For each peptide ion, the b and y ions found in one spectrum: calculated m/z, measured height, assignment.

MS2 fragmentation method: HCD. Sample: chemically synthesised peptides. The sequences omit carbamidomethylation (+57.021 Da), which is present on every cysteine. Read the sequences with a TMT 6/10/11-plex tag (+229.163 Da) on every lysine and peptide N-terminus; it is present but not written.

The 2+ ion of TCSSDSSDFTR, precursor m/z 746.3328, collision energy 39
175.1190 [55] [y1]
276.1666 [12] [y2]
331.2179 [19] [b1]
423.2350 [100] [y3]
491.2485 [16] [b2]
538.2620 [5] [y4]
578.2806 [10] [b3]
665.3126 [9] [b4]
712.3260 [61] [y6]
780.3395 [48] [b5]
827.3530 [7] [y7]
867.3716 [7] [b6]
954.4036 [8] [b7]
1001.4171 [14] [y9]
1069.4305 [76] [b8]
1161.4478 [12] [y10]
1216.4989 [9] [b9]
1317.5466 [11] [b10]

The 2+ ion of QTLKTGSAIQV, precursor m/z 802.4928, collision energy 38
118.0863 [1] [y1]
246.1448 [7] [y2]
358.2288 [18] [b1]
459.2765 [10] [b2]
515.8367 [7] [b5^2]
544.3474 [10] [b6^2]
572.3605 [8] [b3]
573.3582 [2] [y9^2]
587.8635 [57] [b7^2]
623.3820 [100] [b8^2]
623.8820 [43] [y10^2]
679.9240 [50] [b9^2]
743.9533 [37] [b10^2]
929.6184 [4] [b4]
1030.6661 [2] [b5]
1032.6251 [4] [y8]
1145.7091 [2] [y9]
1174.7196 [5] [b7]
1245.7567 [6] [b8]
1246.7568 [7] [y10]
1358.8408 [4] [b9]

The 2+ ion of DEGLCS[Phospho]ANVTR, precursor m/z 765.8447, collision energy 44
175.1190 [100] [y1]
276.1666 [24] [y2]
345.1971 [81] [b1]
375.2350 [13] [y3]
474.2397 [40] [b2]
489.2780 [8] [y4]
531.2612 [89] [b3]
560.3151 [18] [y5]
644.3453 [83] [b4]
804.3759 [10] [b5]

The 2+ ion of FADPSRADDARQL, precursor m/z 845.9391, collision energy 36
260.1605 [3] [y2]
377.2386 [9] [b1]
416.2616 [2] [y3]
448.2757 [7] [b2]
452.2479 [1] [b6^2]
487.2987 [89] [y4]
545.2800 [4] [b8^2]
563.3027 [95] [b3]
564.7914 [100] [y10^2]
602.3256 [24] [y5]
602.7935 [7] [b9^2]
716.3625 [10] [b11^2]
717.3526 [3] [y6]
747.3875 [1] [b5]
780.3918 [6] [b12^2]
788.3897 [5] [y7]
903.4886 [1] [b6]
974.5257 [1] [b7]
1089.5526 [10] [b8]
1128.5756 [15] [y10]
1204.5796 [25] [b9]

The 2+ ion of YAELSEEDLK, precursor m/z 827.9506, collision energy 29
376.2757 [25] [y1]
393.2336 [27] [b1]
464.2707 [19] [b2]
489.3598 [100] [y2]
593.3132 [37] [b3]
604.3867 [14] [y3]
706.3973 [27] [b4]
733.4293 [15] [y4]
793.4293 [13] [b5]
862.4719 [11] [y5]
922.4719 [12] [b6]
949.5040 [27] [y6]
1051.5145 [10] [b7]
1062.5880 [21] [y7]
1166.5415 [71] [b8]
1191.6306 [13] [y8]
1262.6677 [23] [y9]
1279.6255 [11] [b9]